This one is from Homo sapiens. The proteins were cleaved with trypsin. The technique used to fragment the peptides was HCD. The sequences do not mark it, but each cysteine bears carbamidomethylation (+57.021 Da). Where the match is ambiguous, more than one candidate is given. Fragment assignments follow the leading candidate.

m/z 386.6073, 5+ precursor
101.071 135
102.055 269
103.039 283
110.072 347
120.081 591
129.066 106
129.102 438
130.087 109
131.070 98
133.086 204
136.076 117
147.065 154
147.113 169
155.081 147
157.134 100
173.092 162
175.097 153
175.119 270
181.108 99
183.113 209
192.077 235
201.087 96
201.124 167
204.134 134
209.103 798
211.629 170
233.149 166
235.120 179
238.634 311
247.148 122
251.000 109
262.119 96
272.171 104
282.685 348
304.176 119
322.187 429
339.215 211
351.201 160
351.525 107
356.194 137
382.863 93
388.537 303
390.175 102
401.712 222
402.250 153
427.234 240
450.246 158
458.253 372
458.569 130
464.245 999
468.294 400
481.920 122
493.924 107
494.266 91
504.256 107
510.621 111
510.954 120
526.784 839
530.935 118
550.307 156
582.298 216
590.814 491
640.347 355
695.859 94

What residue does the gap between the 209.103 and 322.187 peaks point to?
A difference of 113.084 is observed; it matches leucine or isoleucine (L/I), residue mass 113.084.

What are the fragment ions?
{"175.119": "y1 +R", "402.250": "y3 +NL", "401.712": "y6²⁺ +RED", "458.253": "y7²⁺ +L", "526.784": "y8²⁺ +H", "351.525": "y8³⁺", "590.814": "y9²⁺ +Q", "640.347": "y10²⁺ +V", "427.234": "y10³⁺", "493.924": "y12³⁺ +AE", "209.103": "b2 +AH", "322.187": "b3 +L", "450.246": "b4 +Q", "582.298": "y9-NH3²⁺", "695.859": "y11-H2O²⁺", "304.176": "b3-H2O", "504.256": "b5-NH3", "181.108": "a2", "101.071": "immonium Q", "102.055": "immonium E", "110.072": "immonium H"}

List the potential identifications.
AHLQAEVQHLREDNLR [99%]

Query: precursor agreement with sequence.
Expected m/z 386.6068; deviation +1.3 ppm.